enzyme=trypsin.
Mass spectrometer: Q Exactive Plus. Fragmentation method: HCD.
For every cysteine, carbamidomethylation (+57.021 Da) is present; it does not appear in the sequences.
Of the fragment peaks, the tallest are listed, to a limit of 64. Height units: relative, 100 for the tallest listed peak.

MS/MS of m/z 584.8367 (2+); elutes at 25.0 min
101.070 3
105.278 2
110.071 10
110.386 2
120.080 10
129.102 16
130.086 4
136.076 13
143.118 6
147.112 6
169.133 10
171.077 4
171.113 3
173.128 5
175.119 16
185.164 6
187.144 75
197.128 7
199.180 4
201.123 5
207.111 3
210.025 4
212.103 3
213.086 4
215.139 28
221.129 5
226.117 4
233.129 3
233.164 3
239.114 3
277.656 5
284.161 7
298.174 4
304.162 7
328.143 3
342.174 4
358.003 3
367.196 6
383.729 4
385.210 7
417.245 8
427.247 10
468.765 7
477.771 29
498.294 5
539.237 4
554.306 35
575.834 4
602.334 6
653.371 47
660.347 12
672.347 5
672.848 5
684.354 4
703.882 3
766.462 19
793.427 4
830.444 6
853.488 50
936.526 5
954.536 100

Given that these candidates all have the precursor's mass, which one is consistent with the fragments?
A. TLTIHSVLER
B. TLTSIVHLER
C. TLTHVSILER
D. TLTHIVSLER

B

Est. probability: 99%
Matched peaks:
immonium H: 110.071
internal SI-28: 173.128
y1: 175.119
a2: 187.144
b2-18: 197.128
internal SI: 201.123
b2: 215.139
b3-18: 298.174
y2: 304.162
y6^2: 383.729
b4-18: 385.210
y3: 417.245
y7^2: 427.247
y8-18^2: 468.765
y8^2: 477.771
b5-18: 498.294
y4: 554.306
prec-18^2: 575.834
y5: 653.371
y6: 766.462
y7: 853.488
y8-18: 936.526
y8: 954.536